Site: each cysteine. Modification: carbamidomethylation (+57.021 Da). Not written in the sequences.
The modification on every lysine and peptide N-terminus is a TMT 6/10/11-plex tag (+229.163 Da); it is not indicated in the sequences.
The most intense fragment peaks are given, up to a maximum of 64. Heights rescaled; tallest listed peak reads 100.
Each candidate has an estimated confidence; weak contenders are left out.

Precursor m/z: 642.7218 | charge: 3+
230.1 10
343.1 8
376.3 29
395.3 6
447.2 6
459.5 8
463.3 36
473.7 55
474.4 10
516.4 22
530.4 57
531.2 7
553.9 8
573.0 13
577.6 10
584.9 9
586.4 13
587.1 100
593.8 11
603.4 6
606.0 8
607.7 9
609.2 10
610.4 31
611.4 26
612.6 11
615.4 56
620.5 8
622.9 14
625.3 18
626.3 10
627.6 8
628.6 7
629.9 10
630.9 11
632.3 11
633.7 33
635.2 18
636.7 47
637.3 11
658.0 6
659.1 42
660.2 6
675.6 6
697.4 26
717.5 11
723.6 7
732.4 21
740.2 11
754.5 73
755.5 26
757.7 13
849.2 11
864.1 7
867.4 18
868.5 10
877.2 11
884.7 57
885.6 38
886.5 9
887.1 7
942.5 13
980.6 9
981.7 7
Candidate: KETELLGSFSK [almost certain, 99%]
Modified residues: only the fixed ones; Error: -0.3 ppm; Matched intensity: 53%; Bond coverage: 8 of 10; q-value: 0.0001; Measured neutral mass: 1925.144 Da
Marked peaks:
587.1	b6 2+
754.5	y5
530.4	b5 2+
615.4	b7 2+
473.7	b4 2+
636.7	precursor-H2O 3+
659.1	b8 2+
463.3	y2
610.4	y3
376.3	y1
697.4	y4
755.5	y5 isotope
732.4	b9 2+
867.4	y6
868.5	y6 isotope
980.6	y7
606.0	y9 2+
723.6	b9-H2O 2+

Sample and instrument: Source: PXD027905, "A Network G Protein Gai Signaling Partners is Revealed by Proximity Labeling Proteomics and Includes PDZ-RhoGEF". Derived from Homo sapiens. The peptides result from digestion with trypsin. Fragmentation was carried out by CID, with Orbitrap Fusion as the instrument. The fragment scans are low resolution (about ±0.5 m/z).